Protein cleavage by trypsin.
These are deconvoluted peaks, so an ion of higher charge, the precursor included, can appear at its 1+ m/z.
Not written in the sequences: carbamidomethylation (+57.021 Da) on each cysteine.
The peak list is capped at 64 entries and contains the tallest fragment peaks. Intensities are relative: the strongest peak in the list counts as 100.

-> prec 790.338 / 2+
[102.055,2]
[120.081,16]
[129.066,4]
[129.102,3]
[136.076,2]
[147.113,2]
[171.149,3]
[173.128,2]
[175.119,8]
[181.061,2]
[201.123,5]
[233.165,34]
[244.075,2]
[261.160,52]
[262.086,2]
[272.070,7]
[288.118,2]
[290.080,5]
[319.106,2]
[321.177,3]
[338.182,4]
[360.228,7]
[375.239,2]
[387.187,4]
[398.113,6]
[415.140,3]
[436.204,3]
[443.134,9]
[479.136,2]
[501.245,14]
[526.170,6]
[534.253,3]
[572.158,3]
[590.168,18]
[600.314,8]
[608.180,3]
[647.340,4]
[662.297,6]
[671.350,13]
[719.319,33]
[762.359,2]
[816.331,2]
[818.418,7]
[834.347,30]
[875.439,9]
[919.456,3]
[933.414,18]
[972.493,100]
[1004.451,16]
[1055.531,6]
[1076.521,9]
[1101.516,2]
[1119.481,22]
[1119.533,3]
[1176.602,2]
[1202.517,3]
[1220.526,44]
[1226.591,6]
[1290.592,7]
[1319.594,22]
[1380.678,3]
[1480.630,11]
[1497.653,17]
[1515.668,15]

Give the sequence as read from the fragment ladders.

The precursor appears at m/z 790.338 with charge 2+; its neutral mass is 1578.661 Da.

y series | from C-terminus | start H2O + H+ (19.018):
y1 175.119: +156.101 = R
y2 338.182: +163.063 = Y
y3 501.245: +163.063 = Y
y4 600.314: +99.069 = V
y5 671.350: +71.036 = A
y6 818.418: +147.068 = F
y7 875.439: +57.021 = G
y8 972.493: +97.054 = P
y9 1119.533: +147.040 = M(+15.99)
y11 1290.592: +171.059 = tentatively G + N, order unknown
Intact peptide (MH+) less the final y ion: 289.08 = tentatively C(+57.02) + E, order unknown

Start at 1.007 (a proton) and follow the b series from the N-terminus:
b2 290.080: +289.073 = tentatively C(+57.02) + E, order unknown
b 608.180: +318.100 = a gap (residues unknown)

Combined: [289.073][171.059]M[Oxidation]PGFAVYYR. These steps give only the mass of each gap.

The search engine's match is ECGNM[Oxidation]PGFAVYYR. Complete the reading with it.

EC[Carbamidomethyl] accounts for the 289.073 gap (calc. 289.073).
GN accounts for the 171.059 gap (calc. 171.064).
Total: 1578.660 Da calculated, 1578.661 Da from the precursor.

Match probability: 0.99
Explained peaks: 102.06 a1; 120.08 Imm-F; 136.08 Imm-Y; 175.12 y1; 262.09 a2; 272.07 b2-H2O; 290.08 b2; 319.11 a3; 338.18 y2; 443.13 b4-H2O; 479.14 internal CGNM[Oxidation]; 501.25 y3; 590.17 b5-H2O; 600.31 y4; 608.18 b5; 671.35 y5; 818.42 y6; 875.44 y7; 972.49 y8; 1055.53 y9-CH4SO; 1119.53 y9; 1226.59 y11-CH4SO; 1290.59 y11